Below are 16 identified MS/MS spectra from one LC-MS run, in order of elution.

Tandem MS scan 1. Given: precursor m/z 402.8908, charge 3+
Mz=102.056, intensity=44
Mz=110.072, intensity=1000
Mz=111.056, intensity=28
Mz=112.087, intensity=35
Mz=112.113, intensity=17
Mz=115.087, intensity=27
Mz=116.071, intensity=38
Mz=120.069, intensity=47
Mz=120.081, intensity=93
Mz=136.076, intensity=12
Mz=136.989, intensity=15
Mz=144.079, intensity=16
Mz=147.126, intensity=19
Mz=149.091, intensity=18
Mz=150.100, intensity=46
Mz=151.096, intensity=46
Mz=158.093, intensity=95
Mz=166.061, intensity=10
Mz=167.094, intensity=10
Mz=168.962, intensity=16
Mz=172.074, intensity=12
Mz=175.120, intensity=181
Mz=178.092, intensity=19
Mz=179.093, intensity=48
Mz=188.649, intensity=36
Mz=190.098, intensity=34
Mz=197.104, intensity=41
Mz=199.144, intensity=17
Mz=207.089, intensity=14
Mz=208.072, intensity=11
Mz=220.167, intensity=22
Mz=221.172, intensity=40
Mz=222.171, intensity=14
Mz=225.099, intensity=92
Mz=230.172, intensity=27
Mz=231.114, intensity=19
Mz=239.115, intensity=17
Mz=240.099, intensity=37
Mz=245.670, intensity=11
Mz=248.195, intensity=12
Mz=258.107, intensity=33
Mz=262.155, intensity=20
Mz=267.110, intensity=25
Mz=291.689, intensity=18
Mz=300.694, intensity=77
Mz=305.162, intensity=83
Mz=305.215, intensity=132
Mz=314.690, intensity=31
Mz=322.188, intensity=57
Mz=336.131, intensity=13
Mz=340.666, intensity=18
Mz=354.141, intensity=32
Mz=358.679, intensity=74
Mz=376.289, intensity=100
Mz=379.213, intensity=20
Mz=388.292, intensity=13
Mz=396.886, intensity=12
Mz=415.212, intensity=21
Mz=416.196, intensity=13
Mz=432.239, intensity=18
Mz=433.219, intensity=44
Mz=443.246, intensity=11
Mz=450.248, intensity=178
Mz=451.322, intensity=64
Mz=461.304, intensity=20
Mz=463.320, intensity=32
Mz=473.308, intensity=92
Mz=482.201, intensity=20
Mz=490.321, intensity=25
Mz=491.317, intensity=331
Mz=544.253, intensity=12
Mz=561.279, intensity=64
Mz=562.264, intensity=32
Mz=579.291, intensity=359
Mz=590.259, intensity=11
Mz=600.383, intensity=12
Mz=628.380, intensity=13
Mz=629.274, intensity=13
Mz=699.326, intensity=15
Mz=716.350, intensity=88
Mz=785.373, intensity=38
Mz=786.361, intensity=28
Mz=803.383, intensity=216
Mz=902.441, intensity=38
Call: (tmtpro)-VSHEQFR
Reliability: almost certain
Marked peaks: y(1) at 175.120, y(2) at 322.188, y(3) at 450.248, y(4) at 579.291, y(5) at 716.350, y(5)++ at 358.679, y(6) at 803.383, b(2) at 491.317, b(3) at 628.380, b(3)++ at 314.690, b(4)++ at 379.213, b(5)++ at 443.246, y(1)-NH3 at 158.093, y(2)-NH3 at 305.162, y(3)-H2O at 432.239, y(3)-NH3 at 433.219, y(4)-H2O at 561.279, y(4)-NH3 at 562.264, y(5)-NH3 at 699.326, y(6)-H2O at 785.373, y(6)-NH3 at 786.361, b(2)-H2O at 473.308, a(1) at 376.289, a(2) at 463.320, a(3) at 600.383, precursor-H2O+++ at 396.886, int(SH-CO) at 197.104, int(SH-H2O) at 207.089, int(SH) at 225.099, int(HE-CO) at 239.115, int(EQ-H2O) at 240.099, int(EQ) at 258.107, int(HE) at 267.110, int(SHE-H2O) at 336.131, int(SHE) at 354.141, int(SHEQ) at 482.201, imm(E) at 102.056, imm(H) at 110.072, imm(R-NH3) at 112.087, imm(F) at 120.081, intact tag at 305.215

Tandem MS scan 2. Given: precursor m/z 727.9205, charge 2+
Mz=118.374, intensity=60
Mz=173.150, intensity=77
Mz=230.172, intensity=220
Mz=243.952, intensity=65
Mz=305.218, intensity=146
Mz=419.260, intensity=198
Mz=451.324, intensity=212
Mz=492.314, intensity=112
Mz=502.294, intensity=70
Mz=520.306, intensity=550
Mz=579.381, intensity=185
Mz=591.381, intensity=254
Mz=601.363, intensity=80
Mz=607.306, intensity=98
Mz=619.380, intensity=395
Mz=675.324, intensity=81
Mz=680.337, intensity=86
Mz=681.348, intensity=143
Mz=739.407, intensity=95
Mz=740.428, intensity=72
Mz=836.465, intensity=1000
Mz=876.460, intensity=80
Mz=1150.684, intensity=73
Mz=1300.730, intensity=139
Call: (tmtpro)-NTVPC(cam)QK(tmtpro)
Reliability: almost certain
Marked peaks: y(1) at 451.324, y(2) at 579.381, y(3) at 739.407, y(4) at 836.465, b(1) at 419.260, b(2) at 520.306, b(3) at 619.380, b(5) at 876.460, b(2)-H2O at 502.294, b(3)-H2O at 601.363, a(2) at 492.314, a(3) at 591.381, intact tag at 305.218

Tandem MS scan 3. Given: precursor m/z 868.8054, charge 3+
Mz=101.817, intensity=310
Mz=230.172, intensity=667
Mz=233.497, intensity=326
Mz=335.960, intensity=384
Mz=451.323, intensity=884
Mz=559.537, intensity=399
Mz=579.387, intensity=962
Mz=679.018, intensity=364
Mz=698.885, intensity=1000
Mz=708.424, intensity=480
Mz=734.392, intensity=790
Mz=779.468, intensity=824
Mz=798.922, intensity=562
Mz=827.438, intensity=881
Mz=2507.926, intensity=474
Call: (tmtpro)-K(tmtpro)ESGEGAEAEGATAEGAK(tmtpro)
Reliability: highly likely
Marked peaks: y(1) at 451.323, y(3) at 579.387, y(4) at 708.424, y(5) at 779.468, b(8)++ at 698.885, b(9)++ at 734.392, b(10)++ at 798.922, b(11)++ at 827.438

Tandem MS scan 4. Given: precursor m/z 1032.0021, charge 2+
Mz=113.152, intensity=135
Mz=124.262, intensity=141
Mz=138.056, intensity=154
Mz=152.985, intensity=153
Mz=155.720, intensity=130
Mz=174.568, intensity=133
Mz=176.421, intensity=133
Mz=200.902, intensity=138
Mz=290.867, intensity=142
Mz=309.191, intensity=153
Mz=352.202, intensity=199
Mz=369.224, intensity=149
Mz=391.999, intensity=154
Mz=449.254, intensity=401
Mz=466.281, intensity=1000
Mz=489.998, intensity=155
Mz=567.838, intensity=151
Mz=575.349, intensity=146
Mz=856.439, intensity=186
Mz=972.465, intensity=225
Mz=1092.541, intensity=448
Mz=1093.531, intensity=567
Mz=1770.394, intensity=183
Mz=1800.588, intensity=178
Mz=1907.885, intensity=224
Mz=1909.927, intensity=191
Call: (tmtpro)-STAYEDYYYHPPPR
Reliability: highly likely
Marked peaks: y(3) at 369.224, y(4) at 466.281, y(8) at 1092.541, b(5) at 856.439, y(3)-NH3 at 352.202, y(4)-NH3 at 449.254

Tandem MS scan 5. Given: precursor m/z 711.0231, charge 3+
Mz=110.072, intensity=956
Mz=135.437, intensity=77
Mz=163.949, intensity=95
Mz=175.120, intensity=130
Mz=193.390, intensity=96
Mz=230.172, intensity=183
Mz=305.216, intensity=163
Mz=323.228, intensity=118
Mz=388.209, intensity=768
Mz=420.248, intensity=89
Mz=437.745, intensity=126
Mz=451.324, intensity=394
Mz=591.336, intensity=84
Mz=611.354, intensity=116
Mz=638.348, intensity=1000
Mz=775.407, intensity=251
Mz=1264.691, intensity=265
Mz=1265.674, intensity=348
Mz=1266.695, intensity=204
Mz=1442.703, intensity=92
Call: (tmtpro)-FADHVVC(cam)EEEC(cam)K(tmtpro)
Reliability: highly likely
Marked peaks: y(1) at 451.324, y(2) at 611.354, b(3) at 638.348, b(4) at 775.407, b(4)++ at 388.209, b(5)++ at 437.745, imm(H) at 110.072, intact tag at 305.216

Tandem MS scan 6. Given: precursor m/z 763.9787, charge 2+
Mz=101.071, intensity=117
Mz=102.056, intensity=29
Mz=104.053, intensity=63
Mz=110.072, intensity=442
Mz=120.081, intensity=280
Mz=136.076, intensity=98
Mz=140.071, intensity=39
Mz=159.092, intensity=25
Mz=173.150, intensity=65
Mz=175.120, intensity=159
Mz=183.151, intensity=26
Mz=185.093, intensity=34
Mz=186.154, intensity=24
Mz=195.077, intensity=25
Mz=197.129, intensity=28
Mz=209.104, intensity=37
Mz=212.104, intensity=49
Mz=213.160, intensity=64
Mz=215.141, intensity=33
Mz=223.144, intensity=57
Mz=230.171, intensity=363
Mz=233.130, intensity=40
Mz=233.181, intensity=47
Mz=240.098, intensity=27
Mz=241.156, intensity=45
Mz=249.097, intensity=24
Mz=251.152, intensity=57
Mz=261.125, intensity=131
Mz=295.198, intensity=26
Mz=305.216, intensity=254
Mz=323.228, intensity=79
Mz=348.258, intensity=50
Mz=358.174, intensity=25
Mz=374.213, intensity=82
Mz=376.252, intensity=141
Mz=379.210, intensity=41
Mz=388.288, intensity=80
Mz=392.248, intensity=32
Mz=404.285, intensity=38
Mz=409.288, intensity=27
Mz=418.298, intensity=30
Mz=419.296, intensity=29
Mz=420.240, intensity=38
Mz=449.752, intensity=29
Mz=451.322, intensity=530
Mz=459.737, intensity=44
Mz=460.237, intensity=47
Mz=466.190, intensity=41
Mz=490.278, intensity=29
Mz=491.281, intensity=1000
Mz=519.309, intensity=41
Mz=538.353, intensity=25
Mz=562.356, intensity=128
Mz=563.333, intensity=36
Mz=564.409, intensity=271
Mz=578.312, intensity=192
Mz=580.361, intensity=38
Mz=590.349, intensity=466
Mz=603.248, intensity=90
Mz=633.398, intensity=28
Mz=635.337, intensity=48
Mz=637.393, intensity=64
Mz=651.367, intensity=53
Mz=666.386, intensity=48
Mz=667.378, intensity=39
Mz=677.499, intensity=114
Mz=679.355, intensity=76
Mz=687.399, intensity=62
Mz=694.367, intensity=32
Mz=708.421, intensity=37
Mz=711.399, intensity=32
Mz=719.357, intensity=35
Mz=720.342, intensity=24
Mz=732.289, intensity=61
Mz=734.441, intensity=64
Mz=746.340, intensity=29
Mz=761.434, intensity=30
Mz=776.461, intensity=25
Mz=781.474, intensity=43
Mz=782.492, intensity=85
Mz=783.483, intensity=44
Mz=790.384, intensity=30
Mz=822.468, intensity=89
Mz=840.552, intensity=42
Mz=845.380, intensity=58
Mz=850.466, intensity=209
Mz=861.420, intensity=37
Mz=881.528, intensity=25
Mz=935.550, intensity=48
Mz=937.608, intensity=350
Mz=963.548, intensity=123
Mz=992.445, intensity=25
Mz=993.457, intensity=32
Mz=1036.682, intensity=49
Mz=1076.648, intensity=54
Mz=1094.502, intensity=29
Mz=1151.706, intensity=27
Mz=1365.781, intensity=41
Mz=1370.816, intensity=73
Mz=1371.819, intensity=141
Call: (tmtpro)-ADVPYILK(tmtpro)
Reliability: almost certain
Marked peaks: y(1) at 451.322, y(2) at 564.409, y(3) at 677.499, y(4) at 840.552, y(5) at 937.608, y(6) at 1036.682, y(7) at 1151.706, b(1) at 376.252, b(2) at 491.281, b(3) at 590.349, b(4) at 687.399, b(5) at 850.466, b(6) at 963.548, b(7) at 1076.648, a(1) at 348.258, a(3) at 562.356, a(5) at 822.468, int(VP) at 197.129, int(PY-CO) at 233.130, int(PY) at 261.125, imm(Y) at 136.076, intact tag at 305.216

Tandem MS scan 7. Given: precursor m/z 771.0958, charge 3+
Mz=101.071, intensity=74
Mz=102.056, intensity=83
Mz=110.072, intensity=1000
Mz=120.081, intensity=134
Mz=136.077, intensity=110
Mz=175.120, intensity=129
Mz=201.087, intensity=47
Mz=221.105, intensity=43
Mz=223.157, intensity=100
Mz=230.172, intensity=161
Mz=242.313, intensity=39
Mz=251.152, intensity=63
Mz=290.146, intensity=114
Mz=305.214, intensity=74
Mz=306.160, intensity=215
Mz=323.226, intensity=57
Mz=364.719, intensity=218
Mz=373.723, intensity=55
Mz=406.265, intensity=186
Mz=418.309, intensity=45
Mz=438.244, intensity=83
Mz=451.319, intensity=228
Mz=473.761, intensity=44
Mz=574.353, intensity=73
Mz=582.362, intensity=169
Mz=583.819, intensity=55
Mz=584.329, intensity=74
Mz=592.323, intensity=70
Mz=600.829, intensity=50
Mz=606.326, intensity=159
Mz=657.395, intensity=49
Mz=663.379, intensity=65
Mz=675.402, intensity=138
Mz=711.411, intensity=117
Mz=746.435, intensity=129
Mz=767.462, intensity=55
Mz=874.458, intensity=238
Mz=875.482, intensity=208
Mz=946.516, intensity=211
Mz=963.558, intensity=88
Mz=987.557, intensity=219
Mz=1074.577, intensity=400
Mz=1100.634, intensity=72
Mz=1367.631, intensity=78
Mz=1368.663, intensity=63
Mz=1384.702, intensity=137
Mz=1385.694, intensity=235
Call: (tmtpro)-TPATAEAQHIIYEMK(tmtpro)
Reliability: almost certain
Marked peaks: y(1) at 451.319, y(2) at 582.362, y(3) at 711.411, y(4) at 874.458, y(5) at 987.557, y(6) at 1100.634, b(1) at 406.265, b(3) at 574.353, b(4) at 675.402, b(5) at 746.435, b(6) at 875.482, b(7) at 946.516, b(8) at 1074.577, b(9)++ at 606.326, b(4)-H2O at 657.395, int(AE) at 201.087, int(HI-CO) at 223.157, int(HI) at 251.152, imm(Q) at 101.071, imm(E) at 102.056, imm(H) at 110.072, imm(Y) at 136.077, intact tag at 305.214

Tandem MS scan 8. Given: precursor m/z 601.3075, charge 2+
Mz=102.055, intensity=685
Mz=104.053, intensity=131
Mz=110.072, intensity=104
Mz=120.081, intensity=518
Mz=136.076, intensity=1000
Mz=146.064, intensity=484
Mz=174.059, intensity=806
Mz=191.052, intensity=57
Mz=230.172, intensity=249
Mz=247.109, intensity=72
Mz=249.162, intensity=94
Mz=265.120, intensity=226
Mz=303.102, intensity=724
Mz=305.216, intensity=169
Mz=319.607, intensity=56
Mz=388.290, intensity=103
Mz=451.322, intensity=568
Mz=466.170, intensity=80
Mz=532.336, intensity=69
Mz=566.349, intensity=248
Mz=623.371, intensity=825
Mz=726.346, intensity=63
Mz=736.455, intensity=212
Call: (ac)-MEYLGDK(tmtpro)
Reliability: highly likely
Marked peaks: y(1) at 451.322, y(2) at 566.349, y(3) at 623.371, y(4) at 736.455, b(1) at 174.059, b(2) at 303.102, b(3) at 466.170, a(1) at 146.064, imm(E) at 102.055, imm(M) at 104.053, imm(Y) at 136.076, intact tag at 305.216

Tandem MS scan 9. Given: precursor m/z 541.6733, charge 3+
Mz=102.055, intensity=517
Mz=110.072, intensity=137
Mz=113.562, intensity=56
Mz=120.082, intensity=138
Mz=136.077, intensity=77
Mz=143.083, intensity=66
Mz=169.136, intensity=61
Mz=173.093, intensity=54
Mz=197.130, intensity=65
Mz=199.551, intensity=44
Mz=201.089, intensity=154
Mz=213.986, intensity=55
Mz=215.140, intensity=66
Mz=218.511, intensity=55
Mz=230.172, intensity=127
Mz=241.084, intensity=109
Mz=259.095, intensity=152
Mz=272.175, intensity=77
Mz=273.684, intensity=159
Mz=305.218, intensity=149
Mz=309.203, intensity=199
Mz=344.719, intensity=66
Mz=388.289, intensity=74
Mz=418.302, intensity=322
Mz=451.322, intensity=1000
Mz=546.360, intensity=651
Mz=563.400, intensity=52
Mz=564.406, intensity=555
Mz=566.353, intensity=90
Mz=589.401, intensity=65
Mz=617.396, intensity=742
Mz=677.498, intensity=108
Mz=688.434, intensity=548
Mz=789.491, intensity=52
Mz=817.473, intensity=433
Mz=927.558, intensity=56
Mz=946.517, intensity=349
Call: (tmtpro)-LQAAEELLK(tmtpro)
Reliability: almost certain
Marked peaks: y(1) at 451.322, y(2) at 564.406, y(3) at 677.498, b(1) at 418.302, b(2) at 546.360, b(3) at 617.396, b(4) at 688.434, b(5) at 817.473, b(6) at 946.517, a(3) at 589.401, int(AA) at 143.083, int(AE-CO) at 173.093, int(AE) at 201.089, int(EE-H2O) at 241.084, int(EE) at 259.095, imm(E) at 102.055, intact tag at 305.218

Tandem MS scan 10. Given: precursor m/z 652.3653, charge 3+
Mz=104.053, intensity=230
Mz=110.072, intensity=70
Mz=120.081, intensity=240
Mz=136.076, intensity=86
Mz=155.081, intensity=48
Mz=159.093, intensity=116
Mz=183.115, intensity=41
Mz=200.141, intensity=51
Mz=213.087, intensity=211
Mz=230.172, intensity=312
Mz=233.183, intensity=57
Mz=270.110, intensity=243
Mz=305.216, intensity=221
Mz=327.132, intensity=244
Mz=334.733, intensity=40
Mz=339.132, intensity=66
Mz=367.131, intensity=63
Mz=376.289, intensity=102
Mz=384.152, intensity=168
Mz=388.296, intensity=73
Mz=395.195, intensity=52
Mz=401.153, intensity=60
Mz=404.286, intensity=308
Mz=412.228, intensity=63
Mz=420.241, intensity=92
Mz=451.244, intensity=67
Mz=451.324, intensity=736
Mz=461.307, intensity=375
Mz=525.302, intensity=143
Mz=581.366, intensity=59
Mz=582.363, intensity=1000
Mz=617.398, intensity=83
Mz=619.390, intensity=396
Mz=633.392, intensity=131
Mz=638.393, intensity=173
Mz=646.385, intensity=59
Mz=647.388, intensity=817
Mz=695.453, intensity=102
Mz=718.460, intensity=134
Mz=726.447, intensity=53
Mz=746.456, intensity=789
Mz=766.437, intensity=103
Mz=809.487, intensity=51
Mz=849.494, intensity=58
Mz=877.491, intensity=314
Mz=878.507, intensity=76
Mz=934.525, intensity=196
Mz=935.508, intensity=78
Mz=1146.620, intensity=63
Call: (tmtpro)-VGWVMGPDNIMK(tmtpro)
Reliability: almost certain
Marked peaks: y(1) at 451.324, y(2) at 582.363, y(3) at 695.453, y(4) at 809.487, b(1) at 404.286, b(2) at 461.307, b(3) at 647.388, b(4) at 746.456, b(5) at 877.491, b(6) at 934.525, a(1) at 376.289, a(3) at 619.390, a(4) at 718.460, int(GP) at 155.081, int(PD) at 213.087, int(GPD) at 270.110, int(PDN) at 327.132, int(GPDN) at 384.152, int(MGPD) at 401.153, imm(M) at 104.053, imm(W) at 159.093, intact tag at 305.216

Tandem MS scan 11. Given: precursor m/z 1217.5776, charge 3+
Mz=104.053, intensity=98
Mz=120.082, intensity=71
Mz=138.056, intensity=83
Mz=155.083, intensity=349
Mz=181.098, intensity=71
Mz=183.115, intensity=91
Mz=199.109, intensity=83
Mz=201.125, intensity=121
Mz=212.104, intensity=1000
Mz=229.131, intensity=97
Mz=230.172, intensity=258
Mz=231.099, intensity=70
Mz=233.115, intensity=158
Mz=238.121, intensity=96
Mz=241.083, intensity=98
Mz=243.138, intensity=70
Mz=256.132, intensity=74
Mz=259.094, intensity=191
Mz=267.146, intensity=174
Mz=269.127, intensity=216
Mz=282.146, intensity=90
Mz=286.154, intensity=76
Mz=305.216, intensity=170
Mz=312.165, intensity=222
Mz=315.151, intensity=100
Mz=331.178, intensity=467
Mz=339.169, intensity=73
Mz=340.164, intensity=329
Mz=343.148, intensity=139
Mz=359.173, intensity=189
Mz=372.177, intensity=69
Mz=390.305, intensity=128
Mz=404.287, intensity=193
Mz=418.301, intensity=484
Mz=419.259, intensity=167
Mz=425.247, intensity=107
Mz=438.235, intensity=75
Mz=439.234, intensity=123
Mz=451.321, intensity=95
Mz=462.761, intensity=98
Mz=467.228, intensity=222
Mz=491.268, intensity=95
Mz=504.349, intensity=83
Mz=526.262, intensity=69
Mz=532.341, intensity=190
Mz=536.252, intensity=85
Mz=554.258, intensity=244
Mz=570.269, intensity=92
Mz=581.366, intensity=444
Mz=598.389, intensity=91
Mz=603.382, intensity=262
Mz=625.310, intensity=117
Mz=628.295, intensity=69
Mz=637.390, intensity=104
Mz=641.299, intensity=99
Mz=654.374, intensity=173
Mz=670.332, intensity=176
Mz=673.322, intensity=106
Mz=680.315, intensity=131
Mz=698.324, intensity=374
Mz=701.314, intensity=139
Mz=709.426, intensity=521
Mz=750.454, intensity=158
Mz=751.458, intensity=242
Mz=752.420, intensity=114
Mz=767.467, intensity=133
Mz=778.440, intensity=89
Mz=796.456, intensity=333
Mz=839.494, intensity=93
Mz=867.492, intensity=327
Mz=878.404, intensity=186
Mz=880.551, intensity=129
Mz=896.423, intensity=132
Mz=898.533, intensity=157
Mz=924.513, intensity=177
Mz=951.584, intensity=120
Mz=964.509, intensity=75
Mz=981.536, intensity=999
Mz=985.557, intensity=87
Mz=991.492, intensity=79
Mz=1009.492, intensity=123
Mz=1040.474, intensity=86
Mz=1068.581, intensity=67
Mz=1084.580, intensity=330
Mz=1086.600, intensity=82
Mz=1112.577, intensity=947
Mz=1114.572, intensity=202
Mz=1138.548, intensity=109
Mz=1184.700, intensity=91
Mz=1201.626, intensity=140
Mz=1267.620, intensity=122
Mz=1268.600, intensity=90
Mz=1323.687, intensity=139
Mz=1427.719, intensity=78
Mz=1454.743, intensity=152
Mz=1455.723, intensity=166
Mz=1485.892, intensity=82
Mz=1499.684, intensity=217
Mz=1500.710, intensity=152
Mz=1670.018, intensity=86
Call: (tmtpro)-LYQSAGGMPGGMPGGFPGGGAPPSGGASSGPTIEEVD
Reliability: highly likely
Marked peaks: y(2) at 233.115, y(16) at 1499.684, b(1) at 418.301, b(2) at 581.366, b(3) at 709.426, b(4) at 796.456, b(5) at 867.492, b(6) at 924.513, b(7) at 981.536, b(8) at 1112.577, b(11) at 1323.687, b(4)-H2O at 778.440, b(7)-NH3 at 964.509, a(1) at 390.305, a(5) at 839.494, a(8) at 1084.580, int(PGG) at 212.104, int(GPT-H2O) at 238.121, int(GPT) at 256.132, int(PGGG) at 269.127, int(PPS) at 282.146, int(PPSG) at 339.169, int(PGGGA) at 340.164, int(PGGF) at 359.173, int(IEE) at 372.177, int(PPSGGA) at 467.228, imm(M) at 104.053, imm(F) at 120.082, intact tag at 305.216

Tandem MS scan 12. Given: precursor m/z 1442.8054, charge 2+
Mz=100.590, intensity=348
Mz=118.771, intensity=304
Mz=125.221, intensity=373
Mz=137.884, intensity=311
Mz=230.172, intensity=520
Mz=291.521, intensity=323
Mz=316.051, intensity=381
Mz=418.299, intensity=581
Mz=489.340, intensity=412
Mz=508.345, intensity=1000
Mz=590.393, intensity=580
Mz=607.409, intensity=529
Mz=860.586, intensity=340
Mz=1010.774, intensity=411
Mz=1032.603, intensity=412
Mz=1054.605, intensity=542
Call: (tmtpro)-LATLGGSQALGLDSEIGNFEVGK(tmtpro)
Reliability: highly likely
Marked peaks: y(2) at 508.345, y(3) at 607.409, y(7) at 1054.605, b(1) at 418.299, b(2) at 489.340, b(3) at 590.393, b(8) at 1032.603

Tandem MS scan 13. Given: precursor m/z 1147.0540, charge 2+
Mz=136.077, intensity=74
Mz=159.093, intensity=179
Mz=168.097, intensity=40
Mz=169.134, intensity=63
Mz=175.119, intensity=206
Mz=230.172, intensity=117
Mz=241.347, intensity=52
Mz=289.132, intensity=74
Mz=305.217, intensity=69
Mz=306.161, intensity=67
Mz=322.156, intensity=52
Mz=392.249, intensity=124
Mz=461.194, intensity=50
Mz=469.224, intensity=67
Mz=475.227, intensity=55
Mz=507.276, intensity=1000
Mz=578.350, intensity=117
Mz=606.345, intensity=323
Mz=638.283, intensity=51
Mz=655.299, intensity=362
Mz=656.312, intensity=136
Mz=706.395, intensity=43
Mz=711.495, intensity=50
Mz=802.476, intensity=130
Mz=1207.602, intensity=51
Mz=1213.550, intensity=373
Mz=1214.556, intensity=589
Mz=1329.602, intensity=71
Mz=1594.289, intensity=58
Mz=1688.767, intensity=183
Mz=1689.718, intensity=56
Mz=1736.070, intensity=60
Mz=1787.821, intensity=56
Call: (tmtpro)-SDVPVYDGSWVEWYMR
Reliability: almost certain
Marked peaks: y(1) at 175.119, y(2) at 306.161, y(3) at 469.224, y(4) at 655.299, y(9) at 1213.550, b(1) at 392.249, b(2) at 507.276, b(3) at 606.345, y(2)-NH3 at 289.132, y(4)-NH3 at 638.283, a(3) at 578.350, imm(Y) at 136.077, imm(W) at 159.093, intact tag at 305.217

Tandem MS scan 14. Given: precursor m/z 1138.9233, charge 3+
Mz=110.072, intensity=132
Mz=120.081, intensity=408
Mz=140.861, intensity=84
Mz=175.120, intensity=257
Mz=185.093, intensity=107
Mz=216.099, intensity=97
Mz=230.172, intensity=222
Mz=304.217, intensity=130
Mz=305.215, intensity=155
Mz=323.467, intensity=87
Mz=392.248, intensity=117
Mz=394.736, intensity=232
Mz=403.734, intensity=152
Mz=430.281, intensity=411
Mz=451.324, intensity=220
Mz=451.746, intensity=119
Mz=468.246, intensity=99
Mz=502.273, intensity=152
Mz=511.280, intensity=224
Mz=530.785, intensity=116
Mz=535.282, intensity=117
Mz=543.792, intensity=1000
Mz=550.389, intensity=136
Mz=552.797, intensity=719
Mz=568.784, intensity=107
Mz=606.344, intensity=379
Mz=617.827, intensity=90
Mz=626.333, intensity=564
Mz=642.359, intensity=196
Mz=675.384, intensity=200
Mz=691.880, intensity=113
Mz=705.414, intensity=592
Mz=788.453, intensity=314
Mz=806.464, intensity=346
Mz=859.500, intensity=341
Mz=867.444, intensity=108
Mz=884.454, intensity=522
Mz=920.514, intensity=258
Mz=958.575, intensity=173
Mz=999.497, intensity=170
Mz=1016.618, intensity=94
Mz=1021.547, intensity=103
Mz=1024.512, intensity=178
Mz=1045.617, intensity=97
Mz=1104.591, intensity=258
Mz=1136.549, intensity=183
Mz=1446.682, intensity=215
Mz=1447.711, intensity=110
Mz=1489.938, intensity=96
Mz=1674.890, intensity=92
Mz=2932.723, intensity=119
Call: (tmtpro)-SVDVTNTTFLLMAASIYFHDQNPDAALR
Reliability: highly likely
Marked peaks: y(1) at 175.120, y(4) at 430.281, y(6) at 642.359, y(8) at 884.454, y(9) at 999.497, y(10) at 1136.549, y(10)++ at 568.784, y(12) at 1446.682, b(1) at 392.248, b(3) at 606.344, b(4) at 705.414, b(5) at 806.464, b(6) at 920.514, b(7) at 1021.547, y(8)-NH3 at 867.444, b(5)-H2O at 788.453, b(8)-H2O at 1104.591, int(TN) at 216.099, int(PDAAL) at 468.246, imm(H) at 110.072, imm(F) at 120.081, intact tag at 305.215

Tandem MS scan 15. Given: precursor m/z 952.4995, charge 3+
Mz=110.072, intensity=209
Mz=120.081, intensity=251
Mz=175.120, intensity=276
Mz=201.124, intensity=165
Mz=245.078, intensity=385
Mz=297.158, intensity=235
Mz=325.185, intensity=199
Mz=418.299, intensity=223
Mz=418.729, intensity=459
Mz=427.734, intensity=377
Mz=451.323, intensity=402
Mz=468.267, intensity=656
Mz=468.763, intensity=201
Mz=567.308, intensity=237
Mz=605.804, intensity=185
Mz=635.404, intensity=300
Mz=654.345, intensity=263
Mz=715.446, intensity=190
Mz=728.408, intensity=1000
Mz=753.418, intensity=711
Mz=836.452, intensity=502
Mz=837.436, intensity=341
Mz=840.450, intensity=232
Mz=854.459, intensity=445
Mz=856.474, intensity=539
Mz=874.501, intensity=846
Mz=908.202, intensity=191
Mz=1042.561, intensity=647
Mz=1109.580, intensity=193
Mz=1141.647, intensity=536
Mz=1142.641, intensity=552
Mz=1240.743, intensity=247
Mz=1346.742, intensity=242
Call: (tmtpro)-DFSVTVSSLDEMVVSVQPNLQTR
Reliability: highly likely
Marked peaks: y(1) at 175.120, y(6) at 728.408, y(7) at 856.474, y(9) at 1042.561, y(10) at 1141.647, b(2) at 567.308, b(3) at 654.345, b(4) at 753.418, b(5) at 854.459, b(5)-H2O at 836.452, b(8)-H2O at 1109.580, int(VT) at 201.124, int(DE) at 245.078, imm(F) at 120.081, y(10) isotope at 1142.641

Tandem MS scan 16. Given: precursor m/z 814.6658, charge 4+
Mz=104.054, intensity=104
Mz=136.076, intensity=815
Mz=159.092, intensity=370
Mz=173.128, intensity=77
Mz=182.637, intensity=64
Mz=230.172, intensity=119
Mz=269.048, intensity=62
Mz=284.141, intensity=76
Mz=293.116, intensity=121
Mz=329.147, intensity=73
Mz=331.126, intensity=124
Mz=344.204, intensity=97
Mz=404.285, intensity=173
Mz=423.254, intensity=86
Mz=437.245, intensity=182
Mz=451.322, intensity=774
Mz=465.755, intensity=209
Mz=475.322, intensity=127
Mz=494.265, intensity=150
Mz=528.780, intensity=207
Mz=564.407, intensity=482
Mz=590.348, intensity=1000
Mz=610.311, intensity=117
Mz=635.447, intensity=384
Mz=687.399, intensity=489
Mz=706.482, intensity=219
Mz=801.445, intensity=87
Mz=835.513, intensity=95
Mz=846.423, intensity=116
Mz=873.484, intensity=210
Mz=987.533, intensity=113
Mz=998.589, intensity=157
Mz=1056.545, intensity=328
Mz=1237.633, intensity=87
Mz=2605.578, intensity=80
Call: (tmtpro)-VADPWGGSYMMESLTNDVYEAALK(tmtpro)
Reliability: almost certain
Marked peaks: y(1) at 451.322, y(2) at 564.407, y(3) at 635.447, y(4) at 706.482, y(6) at 998.589, b(1) at 404.285, b(2) at 475.322, b(3) at 590.348, b(4) at 687.399, b(5) at 873.484, b(7) at 987.533, b(9) at 1237.633, b(8)-H2O at 1056.545, int(PW) at 284.141, int(YE) at 293.116, int(NDV) at 329.147, int(TND) at 331.126, imm(M) at 104.054, imm(Y) at 136.076, imm(W) at 159.092

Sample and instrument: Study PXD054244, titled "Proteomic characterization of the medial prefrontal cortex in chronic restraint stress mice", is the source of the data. Source species: Mus musculus. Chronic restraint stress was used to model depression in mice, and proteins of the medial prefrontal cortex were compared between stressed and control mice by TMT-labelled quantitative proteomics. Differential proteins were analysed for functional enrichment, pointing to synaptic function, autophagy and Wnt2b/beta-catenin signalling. Recorded for this sample: material: medial prefrontal cortex. Digestion enzyme: trypsin. MS instrument: Orbitrap Fusion Lumos.